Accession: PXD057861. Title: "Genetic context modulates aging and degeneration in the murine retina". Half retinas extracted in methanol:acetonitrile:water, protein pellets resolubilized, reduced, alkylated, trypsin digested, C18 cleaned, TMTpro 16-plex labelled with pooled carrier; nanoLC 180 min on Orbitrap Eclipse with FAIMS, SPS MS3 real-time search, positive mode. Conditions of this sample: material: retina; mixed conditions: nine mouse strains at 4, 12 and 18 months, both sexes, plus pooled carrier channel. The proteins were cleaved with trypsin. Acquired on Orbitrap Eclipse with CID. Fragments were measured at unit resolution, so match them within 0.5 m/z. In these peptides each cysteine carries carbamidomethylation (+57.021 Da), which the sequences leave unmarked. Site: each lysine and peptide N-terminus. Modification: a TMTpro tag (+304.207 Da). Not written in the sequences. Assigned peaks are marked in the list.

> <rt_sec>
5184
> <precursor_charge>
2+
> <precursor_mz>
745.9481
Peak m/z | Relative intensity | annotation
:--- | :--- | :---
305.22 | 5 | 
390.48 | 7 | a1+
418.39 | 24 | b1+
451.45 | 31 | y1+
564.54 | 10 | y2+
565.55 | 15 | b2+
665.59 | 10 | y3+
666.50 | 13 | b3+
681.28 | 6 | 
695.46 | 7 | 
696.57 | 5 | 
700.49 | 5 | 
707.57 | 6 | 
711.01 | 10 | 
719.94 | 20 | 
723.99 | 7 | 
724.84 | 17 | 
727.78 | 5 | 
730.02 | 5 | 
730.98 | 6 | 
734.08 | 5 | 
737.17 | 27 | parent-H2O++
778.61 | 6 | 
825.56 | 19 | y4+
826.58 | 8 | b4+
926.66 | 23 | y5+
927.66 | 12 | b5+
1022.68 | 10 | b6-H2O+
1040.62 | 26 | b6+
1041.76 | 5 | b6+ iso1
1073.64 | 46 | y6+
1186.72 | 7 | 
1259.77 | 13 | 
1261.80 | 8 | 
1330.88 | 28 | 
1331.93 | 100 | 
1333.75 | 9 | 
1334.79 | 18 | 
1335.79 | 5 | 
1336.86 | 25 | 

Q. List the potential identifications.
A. LFTCTIK
Confidence: 0.99